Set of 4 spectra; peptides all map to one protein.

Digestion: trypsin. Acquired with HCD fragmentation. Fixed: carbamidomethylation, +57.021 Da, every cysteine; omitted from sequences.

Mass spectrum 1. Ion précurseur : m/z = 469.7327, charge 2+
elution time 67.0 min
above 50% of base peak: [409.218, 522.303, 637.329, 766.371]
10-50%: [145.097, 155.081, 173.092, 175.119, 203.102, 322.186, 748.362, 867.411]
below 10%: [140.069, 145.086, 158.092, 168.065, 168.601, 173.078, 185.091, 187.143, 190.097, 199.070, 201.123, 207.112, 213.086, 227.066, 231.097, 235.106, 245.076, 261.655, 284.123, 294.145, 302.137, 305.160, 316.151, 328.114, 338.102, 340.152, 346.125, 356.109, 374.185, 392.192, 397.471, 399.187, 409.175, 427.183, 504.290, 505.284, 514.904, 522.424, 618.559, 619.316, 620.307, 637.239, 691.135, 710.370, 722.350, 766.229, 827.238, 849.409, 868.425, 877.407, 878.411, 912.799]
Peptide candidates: {"ATEDLSFR": "99%"}
Peak labels:
175.119,y1 +R
322.186,y2 +F
409.218,y3 +S
522.303,y4 +L
261.655,y4++
637.329,y5 +D
766.371,y6 +E
867.411,y7 +T
173.092,b2 +AT
302.137,b3 +E
158.092,y1-NH3
305.160,y2-NH3
392.192,y3-NH3
504.290,y4-H2O
619.316,y5-H2O
620.307,y5-NH3
748.362,y6-H2O
849.409,y7-H2O
155.081,b2-H2O
284.123,b3-H2O
145.097,a2
201.123,internal LS
203.102,internal TE-CO
207.112,internal SF-CO
213.086,internal TE-H2O
227.066,internal ED-H2O
231.097,internal TE
235.106,internal SF
245.076,internal ED
316.151,internal DLS
328.114,internal TED-H2O
346.125,internal TED

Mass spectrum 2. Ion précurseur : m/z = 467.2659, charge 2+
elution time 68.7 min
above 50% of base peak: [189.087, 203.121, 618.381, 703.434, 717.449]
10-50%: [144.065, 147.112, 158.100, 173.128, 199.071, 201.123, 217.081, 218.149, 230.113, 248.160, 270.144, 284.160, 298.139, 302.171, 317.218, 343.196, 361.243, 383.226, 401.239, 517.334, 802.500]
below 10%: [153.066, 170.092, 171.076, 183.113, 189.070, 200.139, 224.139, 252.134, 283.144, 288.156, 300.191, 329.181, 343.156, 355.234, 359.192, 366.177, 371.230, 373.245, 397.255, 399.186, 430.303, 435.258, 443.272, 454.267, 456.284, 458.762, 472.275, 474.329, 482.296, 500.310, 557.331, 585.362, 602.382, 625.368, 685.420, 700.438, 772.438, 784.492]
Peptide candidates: {"DTVTSIVAK": "99%"}
Peak labels:
147.112,y1 +K
218.149,y2 +A
317.218,y3 +V
430.303,y4 +I
517.334,y5 +S
618.381,y6 +T
717.449,y7 +V
217.081,b2 +DT
200.139,y2-H2O
201.123,y2-NH3
300.191,y3-NH3
500.310,y5-NH3
401.239,y8-NH3++
199.071,b2-H2O
298.139,b3-H2O
399.186,b4-H2O
189.087,a2
288.156,a3
284.160,internal TVT-H2O
302.171,internal TVT
371.230,internal SIVA
Likely co-fragmented peptide: MVTQILTK, charge 2, m/z 467.28; its peaks: y2 248.160, y3 361.243, y4 474.329, y5 602.382, y6 703.434, y7 802.500

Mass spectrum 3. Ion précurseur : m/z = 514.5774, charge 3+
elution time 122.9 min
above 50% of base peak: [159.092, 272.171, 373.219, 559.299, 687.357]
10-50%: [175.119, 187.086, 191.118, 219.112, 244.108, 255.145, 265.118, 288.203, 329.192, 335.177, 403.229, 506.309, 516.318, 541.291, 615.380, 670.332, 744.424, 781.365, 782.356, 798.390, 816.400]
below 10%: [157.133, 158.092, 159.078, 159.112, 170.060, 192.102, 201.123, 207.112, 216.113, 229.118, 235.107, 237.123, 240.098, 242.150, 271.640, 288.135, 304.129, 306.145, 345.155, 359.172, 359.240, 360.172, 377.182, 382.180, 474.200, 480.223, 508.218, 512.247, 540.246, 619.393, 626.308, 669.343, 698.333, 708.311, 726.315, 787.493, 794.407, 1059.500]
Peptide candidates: {"FAYTGWEQWTPR": "99%"}
Peak labels:
175.119,y1 +R
272.171,y2 +P
373.219,y3 +T
559.299,y4 +W
687.357,y5 +Q
816.400,y6 +E
1059.500,y8 +GW
219.112,b2 +FA
382.180,b3 +Y
540.246,b5 +TG
158.092,y1-NH3
255.145,y2-NH3
541.291,y4-H2O
271.640,y4-NH3++
669.343,y5-H2O
670.332,y5-NH3
335.177,y5-H2O++
798.390,y6-H2O
708.311,b6-H2O
191.118,a2
512.247,a5
159.078,internal TG
207.112,internal AY-CO
216.113,internal GW-CO
235.107,internal AY
237.123,internal YT-CO
244.108,internal GW
265.118,internal YT
288.135,internal WT
345.155,internal TGW
474.200,internal TGWE
508.218,internal YTGW
159.092,imm. W

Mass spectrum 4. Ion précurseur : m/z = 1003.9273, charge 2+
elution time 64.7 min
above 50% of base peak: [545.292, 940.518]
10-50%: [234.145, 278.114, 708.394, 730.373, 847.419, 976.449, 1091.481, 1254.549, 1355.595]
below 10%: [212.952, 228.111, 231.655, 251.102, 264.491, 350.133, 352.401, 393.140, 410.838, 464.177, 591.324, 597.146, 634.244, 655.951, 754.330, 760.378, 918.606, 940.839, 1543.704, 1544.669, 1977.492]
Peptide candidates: {"ADYNSTTYDESSQPDVSK": "99%"}
Peak labels:
234.145,y2 +SK
545.292,y5 +PDV
760.378,y7 +SQ
847.419,y8 +S
976.449,y9 +E
1091.481,y10 +D
1254.549,y11 +Y
1355.595,y12 +T
350.133,b3 +ADY
464.177,b4 +N
634.244,b6-H2O
278.114,internal YN
393.140,internal DYN

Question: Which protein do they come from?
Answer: Porin (B9G79_16030, A0A1Z3NC01, Bdellovibrio bacteriovorus).

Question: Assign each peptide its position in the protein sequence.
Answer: ADYNSTTYDESSQPDVSK (29-46), ATEDLSFR (60-67), DTVTSIVAK (256-264), FAYTGWEQWTPR (265-276).

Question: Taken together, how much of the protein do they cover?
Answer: 13% (47 of 349 residues).